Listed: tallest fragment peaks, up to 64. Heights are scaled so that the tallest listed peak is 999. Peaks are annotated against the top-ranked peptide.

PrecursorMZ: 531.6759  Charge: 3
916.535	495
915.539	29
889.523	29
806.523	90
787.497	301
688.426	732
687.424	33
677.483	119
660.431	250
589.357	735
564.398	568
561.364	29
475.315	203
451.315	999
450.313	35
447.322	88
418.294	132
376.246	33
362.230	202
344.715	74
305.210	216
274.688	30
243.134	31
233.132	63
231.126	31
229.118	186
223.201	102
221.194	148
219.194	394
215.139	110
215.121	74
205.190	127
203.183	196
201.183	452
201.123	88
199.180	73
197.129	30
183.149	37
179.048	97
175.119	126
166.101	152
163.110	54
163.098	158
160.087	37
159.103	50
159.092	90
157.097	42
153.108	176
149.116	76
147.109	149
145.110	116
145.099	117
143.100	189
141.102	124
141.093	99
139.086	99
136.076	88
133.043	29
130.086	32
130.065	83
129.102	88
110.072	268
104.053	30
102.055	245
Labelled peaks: y1 at 451.315 | b4 at 589.357 | b5 at 688.426 | y2 at 564.398 | b7 at 916.535 | b6 at 787.497 | a5 at 660.431 | imm. E at 102.055 | cleaved tag at 305.210 | b2 at 475.315 | b1 at 362.230 | int(VE) at 229.118 | y3 at 677.483 | int(EI-CO) at 215.139 | y4 at 806.523 | int(GV-CO) at 129.102 | int(VE-CO) at 201.123 | a2 at 447.322 | int(GV) at 157.097 | int(EI) at 243.134 | a4 at 561.364
Peptide call: [iTRAQ8plex]-GIGGVVEILK[iTRAQ8plex]
Estimated confidence: firm, 99%
Other contenders: none
Precursor error: -4.0 ppm
Share of listed intensity explained: 56%
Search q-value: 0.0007
Source protein: RNase H type-1 domain-containing protein (PCOR1329_LOCUS62062, A0ABN9VYY1)
Protein positions: 2894-2903
Neutral mass: 1592.006 Da
Order not shown by the fragments: none

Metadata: Sample origin: Prorocentrum donghaiense. For digestion, trypsin was used. Acquired on Q Exactive with HCD.